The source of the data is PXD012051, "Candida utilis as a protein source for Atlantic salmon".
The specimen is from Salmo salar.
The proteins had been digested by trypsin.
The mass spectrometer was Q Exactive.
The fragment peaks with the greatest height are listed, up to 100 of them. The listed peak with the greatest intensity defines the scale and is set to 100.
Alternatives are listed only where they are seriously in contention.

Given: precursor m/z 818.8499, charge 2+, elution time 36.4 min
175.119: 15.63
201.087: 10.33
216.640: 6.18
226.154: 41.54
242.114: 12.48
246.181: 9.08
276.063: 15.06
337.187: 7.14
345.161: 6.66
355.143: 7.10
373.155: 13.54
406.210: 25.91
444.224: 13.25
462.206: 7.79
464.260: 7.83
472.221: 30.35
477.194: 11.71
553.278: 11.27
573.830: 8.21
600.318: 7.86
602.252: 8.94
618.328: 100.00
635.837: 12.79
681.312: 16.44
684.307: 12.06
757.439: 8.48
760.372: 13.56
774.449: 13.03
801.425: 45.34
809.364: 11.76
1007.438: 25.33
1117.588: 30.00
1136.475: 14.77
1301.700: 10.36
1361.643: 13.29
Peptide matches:
1) DC(cam)PKEGEHMFC(cam)VK, probability 0.99
Modifications: carbamidomethylation on C2 and carbamidomethylation on C11
Elemental formula: C68H105N19O22S3
Calculated mass: 1635.6844 Da
Precursor error: +0.5 ppm
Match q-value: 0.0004
Source protein: Complement component C6 (CO6, C0H9G0)
Organism: Salmo salar
Precursor neutral mass: 1635.685 Da
Fragment ions:
m/z 246.181: y2
m/z 276.063: b2
m/z 406.210: y3
m/z 477.194: b8(2+)
m/z 553.278: y4
m/z 681.312: y11(2+)
m/z 684.307: y5
m/z 1007.438: y8
m/z 1136.475: y9
m/z 1361.643: y11